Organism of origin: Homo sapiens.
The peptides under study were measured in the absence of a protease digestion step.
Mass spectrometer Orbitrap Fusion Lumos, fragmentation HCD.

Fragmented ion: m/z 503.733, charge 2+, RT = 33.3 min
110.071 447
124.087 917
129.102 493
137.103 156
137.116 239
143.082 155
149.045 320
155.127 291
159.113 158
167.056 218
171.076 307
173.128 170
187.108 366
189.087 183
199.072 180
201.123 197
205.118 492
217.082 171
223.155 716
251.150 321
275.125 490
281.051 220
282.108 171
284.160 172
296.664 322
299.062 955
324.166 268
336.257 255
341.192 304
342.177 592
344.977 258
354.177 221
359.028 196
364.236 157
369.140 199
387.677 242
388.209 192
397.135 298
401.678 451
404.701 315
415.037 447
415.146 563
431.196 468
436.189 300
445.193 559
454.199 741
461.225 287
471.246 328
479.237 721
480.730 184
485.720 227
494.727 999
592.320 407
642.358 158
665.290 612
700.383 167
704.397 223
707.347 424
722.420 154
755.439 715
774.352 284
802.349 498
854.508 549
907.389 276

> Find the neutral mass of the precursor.
Neutral mass: 1005.451 Da; formula: (m/z − 1.00728) × 2.

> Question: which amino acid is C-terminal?
Valine, symbol V.

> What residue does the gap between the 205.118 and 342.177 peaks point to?
Difference 137.059, in line with histidine (H) (residue mass 137.059).

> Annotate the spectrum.
205.118 [y2 +SV]; 342.177 [y3 +H]; 479.237 [y4 +H]; 592.320 [y5 +L]; 296.664 [y5++]; 707.347 [y6 +D]; 354.177 [y6++]; 404.701 [y7++ +T]; 199.072 [b2 +(pyro)-QS]; 415.146 [b4 +TD]; 665.290 [b6 +LH]; 802.349 [b7 +H]; 401.678 [b7++]; 445.193 [b8++ +S]; 187.108 [y2-H2O]; 324.166 [y3-H2O]; 461.225 [y4-H2O]; 282.108 [b3-H2O]; 397.135 [b4-H2O]; 436.189 [b8-H2O++]; 171.076 [a2]; 774.352 [a7]; 494.727 [precursor-H2O++]; 189.087 [internal-ST]; 217.082 [internal-TD]; 223.155 [internal-LH-CO]; 251.150 [internal-LH]; 275.125 [internal-HH]; 388.209 [internal-LHH]; 110.071 [imm. H]

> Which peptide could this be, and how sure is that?
(pyro)-QSTDLHHSV
Confidence in the match: confident